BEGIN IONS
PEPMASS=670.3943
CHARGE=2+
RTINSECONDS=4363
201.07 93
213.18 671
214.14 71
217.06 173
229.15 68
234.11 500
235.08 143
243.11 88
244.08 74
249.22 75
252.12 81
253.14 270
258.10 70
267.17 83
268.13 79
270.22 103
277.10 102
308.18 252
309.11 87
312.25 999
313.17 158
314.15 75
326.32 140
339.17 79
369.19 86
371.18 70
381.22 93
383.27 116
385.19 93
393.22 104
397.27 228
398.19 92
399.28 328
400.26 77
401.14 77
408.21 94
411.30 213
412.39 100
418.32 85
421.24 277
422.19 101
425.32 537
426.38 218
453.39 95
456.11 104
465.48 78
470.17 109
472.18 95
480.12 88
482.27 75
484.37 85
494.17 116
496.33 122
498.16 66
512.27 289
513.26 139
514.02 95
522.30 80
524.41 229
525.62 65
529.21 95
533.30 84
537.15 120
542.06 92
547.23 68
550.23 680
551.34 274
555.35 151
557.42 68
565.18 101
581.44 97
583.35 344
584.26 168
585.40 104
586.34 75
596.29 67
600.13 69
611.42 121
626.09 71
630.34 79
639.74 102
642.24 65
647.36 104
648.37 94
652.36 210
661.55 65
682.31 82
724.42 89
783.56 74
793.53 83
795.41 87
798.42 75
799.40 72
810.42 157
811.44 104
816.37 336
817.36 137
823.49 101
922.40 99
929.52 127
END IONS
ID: VIVLVPTAELASQ, 98%
Calculated mass: 1338.7759 Da
Cleavages seen: 7 of 12
Observed mass: 1338.774 Da
Peak assignments: 213.18 b2, 217.06 y2-17, 234.11 y2, 312.25 b3, 418.32 y4, 425.32 b4, 524.41 b5, 547.23 y5, 661.55 parent-18^2+, 793.53 b8, 798.42 y8-18, 816.37 y8, 817.36 y8 isotope

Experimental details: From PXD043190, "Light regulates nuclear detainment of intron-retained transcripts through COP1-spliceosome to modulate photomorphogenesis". The sample was obtained from Arabidopsis thaliana. Sample details: genotype: DCS5 overexpression (YFP tag); treatment: immunoprecipitation bait DCS5 (YFP tag). Cleavage enzyme: trypsin. Data were collected with HCD fragmentation on Orbitrap Fusion. Fragment m/z values are accurate only to about 0.5.